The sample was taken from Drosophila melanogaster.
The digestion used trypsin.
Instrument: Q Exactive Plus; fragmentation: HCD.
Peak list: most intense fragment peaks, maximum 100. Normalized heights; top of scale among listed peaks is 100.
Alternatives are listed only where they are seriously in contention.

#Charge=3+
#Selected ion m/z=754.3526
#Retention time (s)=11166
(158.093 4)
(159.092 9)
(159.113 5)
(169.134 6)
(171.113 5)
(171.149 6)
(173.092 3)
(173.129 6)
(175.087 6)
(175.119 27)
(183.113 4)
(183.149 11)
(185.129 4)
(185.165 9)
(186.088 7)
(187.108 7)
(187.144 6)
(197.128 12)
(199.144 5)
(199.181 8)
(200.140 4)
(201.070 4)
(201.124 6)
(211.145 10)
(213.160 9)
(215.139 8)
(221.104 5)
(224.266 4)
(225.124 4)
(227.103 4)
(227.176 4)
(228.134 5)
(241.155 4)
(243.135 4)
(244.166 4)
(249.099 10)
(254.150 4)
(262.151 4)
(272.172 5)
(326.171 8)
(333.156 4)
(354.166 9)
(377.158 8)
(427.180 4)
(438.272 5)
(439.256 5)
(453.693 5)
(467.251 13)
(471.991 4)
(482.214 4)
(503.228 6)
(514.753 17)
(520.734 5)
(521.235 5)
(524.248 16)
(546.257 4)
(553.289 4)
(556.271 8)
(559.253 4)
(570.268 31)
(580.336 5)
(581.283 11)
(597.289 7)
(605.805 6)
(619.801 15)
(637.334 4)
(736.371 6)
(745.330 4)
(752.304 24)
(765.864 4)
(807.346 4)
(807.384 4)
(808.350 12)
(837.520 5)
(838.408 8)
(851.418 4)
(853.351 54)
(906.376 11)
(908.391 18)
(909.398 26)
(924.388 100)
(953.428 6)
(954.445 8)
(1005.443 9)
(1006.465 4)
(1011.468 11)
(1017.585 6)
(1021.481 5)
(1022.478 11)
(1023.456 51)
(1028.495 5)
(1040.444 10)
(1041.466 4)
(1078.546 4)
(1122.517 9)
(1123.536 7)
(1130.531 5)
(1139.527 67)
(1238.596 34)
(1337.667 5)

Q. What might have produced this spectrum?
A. VSWAHPEFGQVVATC[+125.0477]SFDR, 0.99

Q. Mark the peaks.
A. 175.119 = y1 | 524.248 = y4 | 752.304 = y5 | 853.351 = y6 | 427.180 = y6++ | 924.388 = y7 | 1023.456 = y8 | 1122.517 = y9 | 187.108 = b2 | 581.283 = b5 | 807.384 = b7 | 954.445 = b8 | 1011.468 = b9 | 1139.527 = b10 | 570.268 = b10++ | 1238.596 = b11 | 619.801 = b11++ | 1337.667 = b12 | 158.093 = y1-NH3 | 906.376 = y7-H2O | 453.693 = y7-H2O++ | 1005.443 = y8-H2O | 503.228 = y8-H2O++ | 159.113 = a2 | 553.289 = a5 | 171.113 = int(VA) | 171.149 = int(VV-CO) | 173.092 = int(AT) | 186.088 = int(GQ) | 199.144 = int(VV) | 200.140 = int(QV-CO) | 227.103 = int(PE) | 228.134 = int(QV) | 333.156 = int(FGQ) | 482.214 = int(SWAH) | 559.253 = int(PEFGQ) | 159.092 = immonium W

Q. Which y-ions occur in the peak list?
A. y1, y4, y5, y6, y7, y8 and y9.

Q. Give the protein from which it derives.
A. Nucleoporin seh1 (Nup44A, Q7K2X8), residues 63 to 81.